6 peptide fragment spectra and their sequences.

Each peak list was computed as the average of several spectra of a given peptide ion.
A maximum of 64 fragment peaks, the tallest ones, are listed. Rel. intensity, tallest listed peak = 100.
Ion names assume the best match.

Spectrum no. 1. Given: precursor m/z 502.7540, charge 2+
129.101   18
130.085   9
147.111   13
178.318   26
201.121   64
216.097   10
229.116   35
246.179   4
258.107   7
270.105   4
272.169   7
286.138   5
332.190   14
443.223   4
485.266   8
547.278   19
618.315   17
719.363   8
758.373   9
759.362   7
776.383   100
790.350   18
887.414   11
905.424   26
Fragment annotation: 129.10 y1-H2O | 130.09 y1-NH3 | 147.11 y1 | 201.12 a2 | 216.10 int SQ | 229.12 b2 | 286.14 b3 | 332.19 y3 | 443.22 y4-NH3 | 547.28 y5 | 618.32 y6 | 719.36 y7 | 758.37 y8-H2O | 759.36 y8-NH3 | 776.38 y8 | 887.41 y9-H2O | 905.42 y9
Suggested sequence: VEGTASQGQK (confidence 99%)
Modifications: none
Source protein: Periplasmic pH-dependent serine endoprotease DegQ (degQ, P39099)
Residues: 58-67

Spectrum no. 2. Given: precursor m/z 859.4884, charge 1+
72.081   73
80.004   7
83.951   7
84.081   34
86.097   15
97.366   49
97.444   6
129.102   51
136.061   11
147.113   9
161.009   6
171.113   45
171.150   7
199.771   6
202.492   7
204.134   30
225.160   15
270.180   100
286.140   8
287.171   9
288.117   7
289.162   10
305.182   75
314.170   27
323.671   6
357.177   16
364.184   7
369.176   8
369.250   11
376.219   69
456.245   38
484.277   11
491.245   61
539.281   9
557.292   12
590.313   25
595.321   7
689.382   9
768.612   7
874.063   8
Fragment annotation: 72.08 imm(V) | 84.08 imm(K-NH3) | 129.10 y1-H2O | 147.11 y1 | 171.11 b2 | 204.13 y2 | 270.18 b3 | 286.14 int VDA | 287.17 y3-H2O | 288.12 int DAT | 305.18 y3 | 314.17 int VVD | 369.25 b4 | 376.22 y4 | 484.28 b5 | 491.25 y5 | 590.31 y6 | 689.38 y7
Suggested sequence: VAVVDATGK (confidence 99%)
Modifications: none
Source protein: Protein YhgF (yhgF, P46837)
Residues: 342-350

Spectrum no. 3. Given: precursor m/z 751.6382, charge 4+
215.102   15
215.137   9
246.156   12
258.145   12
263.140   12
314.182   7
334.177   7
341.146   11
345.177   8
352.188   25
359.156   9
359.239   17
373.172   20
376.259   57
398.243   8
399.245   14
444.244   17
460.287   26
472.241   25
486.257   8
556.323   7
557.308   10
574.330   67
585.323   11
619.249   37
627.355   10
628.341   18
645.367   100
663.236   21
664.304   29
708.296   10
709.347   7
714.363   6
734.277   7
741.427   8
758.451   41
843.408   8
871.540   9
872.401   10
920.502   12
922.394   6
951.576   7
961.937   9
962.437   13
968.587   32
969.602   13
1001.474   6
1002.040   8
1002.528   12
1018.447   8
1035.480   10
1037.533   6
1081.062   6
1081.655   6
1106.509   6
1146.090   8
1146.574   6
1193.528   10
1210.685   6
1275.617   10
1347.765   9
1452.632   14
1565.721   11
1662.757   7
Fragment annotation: 215.10 b2 | 215.14 int TI | 246.16 y2 | 258.15 int SGI | 314.18 y6-H2O^2+ | 341.15 b4-H2O | 359.16 b4 | 359.24 y3 | 373.17 int DSGI | 444.24 a5 | 460.29 y4 | 472.24 b5 | 556.32 y5-H2O | 557.31 y5-NH3 | 574.33 y5 | 585.32 b6 | 627.36 y6-H2O | 628.34 y6-NH3 | 645.37 y6 | 714.36 b7 | 741.43 y7-NH3 | 758.45 y7 | 843.41 b8 | 871.54 y8 | 920.50 y16^2+ | 961.94 b17^2+ | 962.44 b17^2+ isotope | 968.59 y9 | 969.60 y9 isotope | 1001.47 b10 | 1002.04 y17^2+ | 1002.53 y17^2+ isotope | 1081.06 y19^2+ | 1081.66 y10 | 1347.77 y12
Suggested sequence: VDSGIIEESAYYESLHELPLIANTIAR (confidence 99%)
Modifications: none
Source protein: Ketol-acid reductoisomerase (NADP(+)) (ilvC, P05793)
Residues: 377-403

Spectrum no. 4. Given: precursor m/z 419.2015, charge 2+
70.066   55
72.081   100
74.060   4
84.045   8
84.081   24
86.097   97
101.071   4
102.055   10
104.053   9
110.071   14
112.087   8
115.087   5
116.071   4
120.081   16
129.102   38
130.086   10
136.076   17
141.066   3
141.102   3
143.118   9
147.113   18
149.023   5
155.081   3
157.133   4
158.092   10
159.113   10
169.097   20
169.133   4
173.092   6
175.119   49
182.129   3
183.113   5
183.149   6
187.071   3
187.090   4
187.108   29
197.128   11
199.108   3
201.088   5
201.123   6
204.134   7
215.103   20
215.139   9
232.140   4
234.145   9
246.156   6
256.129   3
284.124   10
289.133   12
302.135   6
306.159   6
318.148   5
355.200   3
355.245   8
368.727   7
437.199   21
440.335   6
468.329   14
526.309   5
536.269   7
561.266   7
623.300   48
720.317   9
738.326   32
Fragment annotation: 72.08 imm(V) | 104.05 imm(M) | 112.09 imm(R-NH3) | 158.09 y1-NH3 | 175.12 y1 | 187.11 a2 | 215.10 b2 | 284.12 b3-H2O | 289.13 y2-NH3 | 302.14 b3 | 306.16 y2 | 318.15 int SVM | 437.20 y3 | 536.27 y4 | 623.30 y5 | 720.32 y6-H2O | 738.33 y6
Suggested sequence: VDSVMMR (confidence 99%)
Modifications: none
Source protein: Oligopeptide transport system permease protein OppC (oppC, P0AFH6)
Residues: 133-139

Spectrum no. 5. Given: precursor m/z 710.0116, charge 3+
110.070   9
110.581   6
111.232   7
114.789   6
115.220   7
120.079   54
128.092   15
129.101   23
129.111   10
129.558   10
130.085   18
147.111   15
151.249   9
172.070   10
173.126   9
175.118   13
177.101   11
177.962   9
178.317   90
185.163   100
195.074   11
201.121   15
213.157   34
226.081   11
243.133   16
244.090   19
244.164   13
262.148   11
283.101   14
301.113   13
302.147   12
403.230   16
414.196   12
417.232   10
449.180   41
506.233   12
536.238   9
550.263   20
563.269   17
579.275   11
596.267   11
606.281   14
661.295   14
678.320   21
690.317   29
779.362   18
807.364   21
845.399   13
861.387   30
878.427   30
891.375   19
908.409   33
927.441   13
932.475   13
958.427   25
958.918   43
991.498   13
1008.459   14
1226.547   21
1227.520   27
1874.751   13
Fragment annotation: 120.08 imm(F) | 129.10 y1-H2O | 130.09 y1-NH3 | 147.11 y1 | 172.07 int GGG | 185.16 a2 | 213.16 b2 | 302.15 int PGF | 403.23 y3 | 449.18 int PGFM[Oxidation] | 550.26 y4 | 661.30 y5-NH3 | 678.32 y5 | 690.32 int PGFM[Oxidation]IQ | 807.36 y6 | 891.38 y7-NH3 | 908.41 y7 | 958.43 y17^2+ | 958.92 y17^2+ isotope | 1226.55 y11
Suggested sequence: VIPGFM[Oxidation]IQGGGFTEQM[Oxidation]QQK (confidence 90%)
Modifications: oxidation on M6 and oxidation on M16
Source protein: Peptidyl-prolyl cis-trans isomerase A (ppiA, P0AFL3)
Residues: 73-91

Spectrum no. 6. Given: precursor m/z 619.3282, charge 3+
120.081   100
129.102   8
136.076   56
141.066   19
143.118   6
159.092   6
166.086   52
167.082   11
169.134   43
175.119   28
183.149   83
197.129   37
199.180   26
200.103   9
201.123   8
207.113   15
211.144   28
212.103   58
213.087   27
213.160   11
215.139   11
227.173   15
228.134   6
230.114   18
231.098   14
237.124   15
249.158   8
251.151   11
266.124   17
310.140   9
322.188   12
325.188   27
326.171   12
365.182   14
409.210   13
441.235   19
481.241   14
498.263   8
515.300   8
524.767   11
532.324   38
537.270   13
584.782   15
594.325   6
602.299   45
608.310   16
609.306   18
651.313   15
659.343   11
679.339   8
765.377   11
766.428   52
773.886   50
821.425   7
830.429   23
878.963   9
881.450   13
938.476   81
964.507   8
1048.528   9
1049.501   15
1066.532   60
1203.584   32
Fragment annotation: 120.08 imm(F) | 169.13 a2 | 175.12 y1 | 183.15 int PL-CO | 197.13 b2 | 211.14 int PL | 213.09 int TE-H2O | 215.14 int LT | 231.10 int TE | 251.15 int IH | 266.12 int HQ | 322.19 y2 | 441.24 y7^2+ | 481.24 int TEIH | 515.30 y4-NH3 | 524.77 y9-H2O^2+ | 532.32 y4 | 537.27 b10-NH3^2+ | 602.30 y10^2+ | 765.38 y13-NH3^2+ | 766.43 y6 | 773.89 y13^2+ | 821.43 y14-H2O^2+ | 830.43 y14^2+ | 878.96 y15^2+ | 881.45 y7 | 938.48 y8 | 1048.53 y9-H2O | 1049.50 y9-NH3 | 1066.53 y9 | 1203.58 y10
Suggested sequence: VPLTEIHQGDFSPLFR (confidence 99%)
Modifications: none
Source protein: Sensor histidine kinase EnvZ (envZ, P0AEJ4)
Residues: 147-162

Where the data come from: The sample was obtained from Escherichia coli. Fragmented using HCD.